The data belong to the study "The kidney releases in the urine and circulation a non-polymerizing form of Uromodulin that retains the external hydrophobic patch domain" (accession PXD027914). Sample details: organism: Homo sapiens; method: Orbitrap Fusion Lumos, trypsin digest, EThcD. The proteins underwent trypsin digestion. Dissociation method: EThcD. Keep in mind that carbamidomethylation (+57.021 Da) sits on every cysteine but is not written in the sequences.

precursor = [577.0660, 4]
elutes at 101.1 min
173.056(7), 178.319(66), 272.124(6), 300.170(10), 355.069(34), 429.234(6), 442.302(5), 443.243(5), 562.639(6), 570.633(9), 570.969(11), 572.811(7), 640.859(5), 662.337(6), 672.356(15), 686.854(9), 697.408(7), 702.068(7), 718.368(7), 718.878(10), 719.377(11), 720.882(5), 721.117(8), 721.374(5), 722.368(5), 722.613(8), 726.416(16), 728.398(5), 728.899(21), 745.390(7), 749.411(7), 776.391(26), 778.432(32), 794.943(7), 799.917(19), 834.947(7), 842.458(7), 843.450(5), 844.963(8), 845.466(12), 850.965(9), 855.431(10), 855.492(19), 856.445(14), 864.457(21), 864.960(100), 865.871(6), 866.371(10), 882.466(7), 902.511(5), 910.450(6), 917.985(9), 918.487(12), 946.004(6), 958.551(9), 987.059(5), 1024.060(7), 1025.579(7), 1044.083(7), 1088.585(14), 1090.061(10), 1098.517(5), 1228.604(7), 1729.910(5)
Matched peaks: 726.42 = z13^2, 794.94 = z14^2, 845.47 = z15^2, 958.55 = z17^2, 987.06 = z18^2, 1044.08 = z19^2, 718.37 = c7, 855.43 = c8, 1098.52 = c10, 662.34 = c12^2, 718.88 = c13^2, 776.39 = c14^2, 882.47 = c16^2, 917.99 = c17^2, 1024.06 = c19^2, 1088.59 = c20^2, 844.96 = y15-17^2, 572.81 = prec-17^4, 719.38 = c13^2 iso1, 918.49 = c17^2 iso1
Top candidate: SDNGLITHENKPIDLVALVEK [confident]
PTMs: none; Monoisotopic mass: 2304.2325 Da; Intensity explained: 25%